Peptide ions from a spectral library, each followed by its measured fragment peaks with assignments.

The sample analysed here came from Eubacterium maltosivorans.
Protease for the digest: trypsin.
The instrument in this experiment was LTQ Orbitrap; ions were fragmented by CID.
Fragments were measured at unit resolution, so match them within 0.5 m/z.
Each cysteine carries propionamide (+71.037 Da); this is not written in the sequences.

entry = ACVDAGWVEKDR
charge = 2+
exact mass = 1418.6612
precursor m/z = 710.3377
m/z & RelativeIntensity & Ion \\
246.1 & 13 & b2 \\
418.3 & 23 & y3 \\
460.2 & 26 & b4 \\
480.9 & 19 & y8++ \\
507.9 & 10 &  \\
538.7 & 18 &  \\
547.5 & 26 & y4 \\
566.2 & 10 &  \\
588.3 & 40 & b6 \\
634.4 & 16 &  \\
646.4 & 47 & y5 \\
647.4 & 22 & y5 iso1 \\
666.4 & 14 &  \\
670.7 & 12 &  \\
675.1 & 27 & y11++ \\
680.4 & 13 &  \\
689.2 & 20 &  \\
692.0 & 67 &  \\
693.1 & 26 &  \\
701.5 & 51 & parent-H2O++ \\
802.5 & 54 &  \\
832.5 & 28 & y6 \\
873.6 & 11 & b8 \\
877.5 & 10 &  \\
889.5 & 71 & y7 \\
890.6 & 24 & y7 iso1 \\
903.3 & 10 &  \\
907.9 & 16 &  \\
935.4 & 10 &  \\
960.1 & 10 &  \\
960.7 & 100 & y8 \\
961.8 & 29 & y8 iso1 \\
1002.2 & 13 &  \\
1075.4 & 48 & y9 \\
1076.5 & 18 & y9 iso1 \\
1174.4 & 36 & y10 \\
1175.7 & 22 &  \\
1245.3 & 27 &  \\
1246.5 & 39 &  \\
1272.5 & 13 &  \\
Conf.: 99%

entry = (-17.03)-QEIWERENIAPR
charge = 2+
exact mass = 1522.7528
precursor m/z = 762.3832
m/z & RelativeIntensity & Ion \\
272.0 & 28 & y2 \\
428.7 & 58 & y7++ \\
453.0 & 34 &  \\
456.4 & 47 & y4 \\
506.0 & 34 &  \\
546.6 & 36 &  \\
577.4 & 41 &  \\
624.9 & 37 &  \\
642.7 & 81 & y10++ \\
662.5 & 48 &  \\
682.7 & 33 &  \\
701.4 & 33 &  \\
717.9 & 34 &  \\
718.6 & 41 &  \\
730.1 & 71 &  \\
732.9 & 56 &  \\
741.2 & 60 &  \\
744.0 & 44 &  \\
744.9 & 48 &  \\
746.2 & 64 &  \\
749.3 & 43 &  \\
752.7 & 61 &  \\
753.5 & 36 &  \\
794.5 & 27 &  \\
796.7 & 32 &  \\
820.9 & 28 &  \\
838.6 & 27 & y7-NH3 \\
846.8 & 41 &  \\
882.2 & 47 &  \\
891.3 & 35 &  \\
999.0 & 39 &  \\
1001.0 & 42 &  \\
1006.0 & 46 &  \\
1068.8 & 28 & b8 \\
1084.4 & 26 &  \\
1181.8 & 40 & b9 \\
1252.5 & 27 & b10 \\
1253.5 & 100 &  \\
1349.8 & 64 & b11 \\
1397.6 & 26 &  \\
Conf.: 95%